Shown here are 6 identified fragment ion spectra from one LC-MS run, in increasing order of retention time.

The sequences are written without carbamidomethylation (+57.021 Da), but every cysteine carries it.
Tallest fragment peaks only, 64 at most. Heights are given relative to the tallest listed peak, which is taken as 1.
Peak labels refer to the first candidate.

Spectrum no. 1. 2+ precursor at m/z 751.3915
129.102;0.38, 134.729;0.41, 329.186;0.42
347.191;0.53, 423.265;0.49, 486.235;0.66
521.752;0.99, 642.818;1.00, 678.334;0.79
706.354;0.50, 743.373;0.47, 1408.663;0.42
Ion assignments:
347.191 → y(3) +EAK
706.354 → b(6)
486.235 → b(8)^2+ +HQ
521.752 → b(9)^2+ +A
642.818 → b(11)^2+ +IE
678.334 → b(12)^2+ +A
129.102 → y(1)-H2O
Plausible peptides:
- RYSEGLHQAIEAK | 0.99
Intensity explained: 69% | Order not shown by the fragments: R1-L6, H7-Q8

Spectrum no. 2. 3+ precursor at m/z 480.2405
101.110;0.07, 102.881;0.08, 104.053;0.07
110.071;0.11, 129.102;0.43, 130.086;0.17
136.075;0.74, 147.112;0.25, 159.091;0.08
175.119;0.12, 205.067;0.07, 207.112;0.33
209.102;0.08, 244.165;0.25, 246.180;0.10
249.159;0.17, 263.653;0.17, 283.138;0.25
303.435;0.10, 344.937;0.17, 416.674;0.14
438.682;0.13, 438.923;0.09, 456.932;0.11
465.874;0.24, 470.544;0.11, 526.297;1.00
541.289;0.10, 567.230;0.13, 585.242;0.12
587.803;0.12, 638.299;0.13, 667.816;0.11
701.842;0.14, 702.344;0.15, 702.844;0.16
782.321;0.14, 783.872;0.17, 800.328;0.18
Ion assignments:
147.112 → y(1) +K
244.165 → y(2) +P
526.297 → y(5) +PAN
263.653 → y(5)^2+
209.102 → b(2) +HA
585.242 → b(6)
800.328 → b(8) +TN
129.102 → y(1)-H2O
130.086 → y(1)-NH3
541.289 → y(11)-H2O^2+
567.230 → b(6)-H2O
782.321 → b(8)-H2O
283.138 → int(PAN)
104.053 → Imm-M
110.071 → Imm-H
Plausible peptides:
- HAMGTSTNIPANPK | 0.90
Intensity explained: 47% | Order not shown by the fragments: H1-A2, M3-S6, T7-N8, P10-N12

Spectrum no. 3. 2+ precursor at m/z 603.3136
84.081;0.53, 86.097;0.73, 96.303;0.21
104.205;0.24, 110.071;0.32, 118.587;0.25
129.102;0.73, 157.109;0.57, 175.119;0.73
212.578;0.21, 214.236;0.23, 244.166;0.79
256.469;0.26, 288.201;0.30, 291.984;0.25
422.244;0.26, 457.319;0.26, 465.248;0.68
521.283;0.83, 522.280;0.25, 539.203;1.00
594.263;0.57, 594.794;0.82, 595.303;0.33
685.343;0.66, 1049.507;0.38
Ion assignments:
175.119 → y(1) +R
521.283 → y(4) +AFQ
1049.507 → y(8)
685.343 → b(5)
157.109 → y(1)-H2O
594.794 → precursor-NH3^2+
86.097 → Imm-L/I
110.071 → Imm-H
Plausible peptides:
- RHLYDAFQR | 0.90
Intensity explained: 41% | Order not shown by the fragments: H2-D5, A6-Q8

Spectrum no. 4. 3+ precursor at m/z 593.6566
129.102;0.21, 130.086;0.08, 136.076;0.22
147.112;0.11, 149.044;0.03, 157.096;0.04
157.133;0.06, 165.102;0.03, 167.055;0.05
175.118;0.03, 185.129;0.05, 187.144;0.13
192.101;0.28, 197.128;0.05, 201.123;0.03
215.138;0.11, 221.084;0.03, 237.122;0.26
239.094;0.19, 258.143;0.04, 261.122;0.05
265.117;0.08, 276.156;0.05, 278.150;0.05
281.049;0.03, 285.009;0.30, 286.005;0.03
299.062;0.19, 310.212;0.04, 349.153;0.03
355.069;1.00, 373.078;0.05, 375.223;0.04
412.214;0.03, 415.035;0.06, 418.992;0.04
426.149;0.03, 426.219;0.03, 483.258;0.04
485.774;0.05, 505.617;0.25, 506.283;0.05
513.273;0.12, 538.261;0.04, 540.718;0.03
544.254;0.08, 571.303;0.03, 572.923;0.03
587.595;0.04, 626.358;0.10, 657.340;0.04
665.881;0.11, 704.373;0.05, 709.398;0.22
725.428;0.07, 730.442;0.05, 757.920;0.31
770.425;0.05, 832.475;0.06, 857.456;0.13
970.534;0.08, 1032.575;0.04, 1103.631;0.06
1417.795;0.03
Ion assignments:
147.112 → y(1) +K
276.156 → y(2) +E
375.223 → y(3) +V
704.373 → y(6) +ESI
832.475 → y(7) +K
1032.575 → y(9) +SL
1103.631 → y(10) +A
665.881 → y(13)^2+ +GGL
1417.795 → y(14) +S
709.398 → y(14)^2+
757.920 → y(15)^2+ +P
505.617 → y(15)^3+
265.117 → b(2) +YT
129.102 → y(1)-H2O
130.086 → y(1)-NH3
258.143 → y(2)-H2O
237.122 → a(2)
483.258 → int(PSGGLA)
136.076 → Imm-Y
Plausible peptides:
- YTPSGGLASLKESIVEK | 0.99
Intensity explained: 36% | Order not shown by the fragments: Y1-T2, G5-L7, S9-L10, E12-I14

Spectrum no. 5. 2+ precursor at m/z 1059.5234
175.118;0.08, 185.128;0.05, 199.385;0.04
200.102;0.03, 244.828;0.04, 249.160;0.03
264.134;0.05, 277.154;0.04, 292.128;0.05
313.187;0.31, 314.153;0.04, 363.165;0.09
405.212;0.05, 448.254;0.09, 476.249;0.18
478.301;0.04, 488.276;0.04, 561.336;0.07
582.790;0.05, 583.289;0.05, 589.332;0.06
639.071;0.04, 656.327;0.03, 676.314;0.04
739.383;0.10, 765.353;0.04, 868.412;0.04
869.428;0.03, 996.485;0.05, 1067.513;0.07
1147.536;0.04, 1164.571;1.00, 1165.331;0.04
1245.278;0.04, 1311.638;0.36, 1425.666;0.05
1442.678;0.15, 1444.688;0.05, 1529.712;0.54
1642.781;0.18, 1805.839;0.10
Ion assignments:
175.118 → y(1) +R
488.276 → y(4) +EAL
739.383 → y(6) +HN
868.412 → y(7) +E
996.485 → y(8) +Q
1067.513 → y(9) +A
1164.571 → y(10) +P
582.790 → y(10)^2+
1311.638 → y(11) +F
656.327 → y(11)^2+
1442.678 → y(12) +M
1529.712 → y(13) +S
765.353 → y(13)^2+
1642.781 → y(14) +I
1805.839 → y(15) +Y
185.128 → b(2) +LA
313.187 → b(3) +Q
476.249 → b(4) +Y
589.332 → b(5) +I
1147.536 → y(10)-NH3
1425.666 → y(12)-NH3
448.254 → a(4)
561.336 → a(5)
200.102 → int(AQ)
249.160 → int(YI-CO)
264.134 → int(QY-CO)
277.154 → int(YI)
292.128 → int(QY)
363.165 → int(AQY)
405.212 → int(QYI)
583.289 → y(10)^2+ isotope
Plausible peptides:
- LAQYISMFPAQEHNEALR | 0.99
Intensity explained: 91% | Order not shown by the fragments: L1-A2, H13-N14, E15-L17

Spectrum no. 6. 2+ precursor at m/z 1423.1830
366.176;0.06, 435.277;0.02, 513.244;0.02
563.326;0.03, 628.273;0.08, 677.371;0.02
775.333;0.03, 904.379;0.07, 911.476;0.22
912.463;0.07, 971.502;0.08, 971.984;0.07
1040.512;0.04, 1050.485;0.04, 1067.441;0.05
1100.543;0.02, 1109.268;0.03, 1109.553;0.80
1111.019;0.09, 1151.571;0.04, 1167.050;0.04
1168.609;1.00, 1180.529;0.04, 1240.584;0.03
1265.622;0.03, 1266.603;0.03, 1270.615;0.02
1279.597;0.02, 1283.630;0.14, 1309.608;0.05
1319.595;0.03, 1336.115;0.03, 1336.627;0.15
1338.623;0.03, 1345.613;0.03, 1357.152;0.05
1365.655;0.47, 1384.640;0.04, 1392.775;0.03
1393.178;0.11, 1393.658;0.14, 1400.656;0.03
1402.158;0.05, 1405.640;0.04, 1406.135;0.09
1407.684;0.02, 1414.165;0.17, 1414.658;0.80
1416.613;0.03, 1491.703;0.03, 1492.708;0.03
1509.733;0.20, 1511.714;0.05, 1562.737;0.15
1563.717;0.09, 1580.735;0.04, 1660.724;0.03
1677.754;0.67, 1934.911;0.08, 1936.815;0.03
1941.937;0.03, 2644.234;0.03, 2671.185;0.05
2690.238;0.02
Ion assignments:
435.277 → y(3) +FLR
563.326 → y(4) +Q
677.371 → y(5) +N
911.476 → y(7) +AY
1040.512 → y(8) +E
1168.609 → y(9) +K
1283.630 → y(10) +D
1509.733 → y(12) +PE
971.502 → y(15)^2+ +YLR
1109.553 → y(17)^2+ +FE
1167.050 → y(18)^2+ +D
1240.584 → y(19)^2+ +F
1365.655 → y(21)^2+ +IH
366.176 → b(3) +DIH
513.244 → b(4) +F
628.273 → b(5) +D
775.333 → b(6) +F
904.379 → b(7) +E
1067.441 → b(8) +Y
1180.529 → b(9) +L
1336.627 → b(10) +R
1562.737 → b(12) +PE
1677.754 → b(13) +D
1934.911 → b(15) +KE
1279.597 → b(20)^2+
1336.115 → b(21)^2+ +L
1151.571 → y(9)-NH3
1265.622 → y(10)-H2O
1266.603 → y(10)-NH3
1491.703 → y(12)-H2O
1492.708 → y(12)-NH3
1100.543 → y(17)-H2O^2+
1357.152 → y(21)-NH3^2+
1319.595 → b(10)-NH3
1660.724 → b(13)-NH3
1414.165 → precursor-H2O^2+
1414.658 → precursor-NH3^2+
Plausible peptides:
- DIHFDFEYLRPEDKEAYNQFLR | 0.99
Intensity explained: 81% | Order not shown by the fragments: I2-H3, P11-E12, A16-Y17

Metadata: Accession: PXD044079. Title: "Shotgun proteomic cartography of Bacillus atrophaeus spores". Sample origin: Bacillus atrophaeus ATCC 9372. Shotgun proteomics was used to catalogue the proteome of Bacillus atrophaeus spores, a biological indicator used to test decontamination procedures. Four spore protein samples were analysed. Experimental condition: strain: ATCC 9372; material: spores; extract: SDS-PAGE single band, trypsin digest. Proteins were cut into peptides with trypsin. Source instrument: Q Exactive HF.